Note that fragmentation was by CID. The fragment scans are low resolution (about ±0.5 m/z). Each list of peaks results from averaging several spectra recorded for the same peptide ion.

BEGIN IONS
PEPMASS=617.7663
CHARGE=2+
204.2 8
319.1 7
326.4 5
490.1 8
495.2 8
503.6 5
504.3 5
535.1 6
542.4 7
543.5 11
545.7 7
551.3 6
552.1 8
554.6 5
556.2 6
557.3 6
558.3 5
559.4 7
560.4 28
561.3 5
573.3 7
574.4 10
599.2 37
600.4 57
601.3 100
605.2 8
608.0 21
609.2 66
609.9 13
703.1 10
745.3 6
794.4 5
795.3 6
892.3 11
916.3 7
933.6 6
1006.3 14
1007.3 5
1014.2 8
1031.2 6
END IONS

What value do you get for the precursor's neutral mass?
The calculation (m/z − 1.00728) × 2 returns 1233.518 Da.

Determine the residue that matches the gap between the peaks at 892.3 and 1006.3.
The two peaks differ by 114.0; this matches asparagine (N), residue mass 114.0.

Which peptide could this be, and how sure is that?
NNNFNS(+79.97)FIGK 99%

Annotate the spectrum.
204.2 = y_2 | 745.3 = y_6 | 892.3 = y_7 | 1006.3 = y_8 | 503.6 = y_8++ | 490.1 = b_4 | 1031.2 = b_8 | 794.4 = y_7-H3PO4 | 1014.2 = b_8-NH3 | 609.2 = precursor-H2O++ | 1007.3 = y_8 13C

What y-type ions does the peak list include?
y2, y6, y7 and y8.

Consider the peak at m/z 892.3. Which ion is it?
For m/z 892.3, the assignment is y_7: the last 7 residues (FNSFIGK), charge 1+.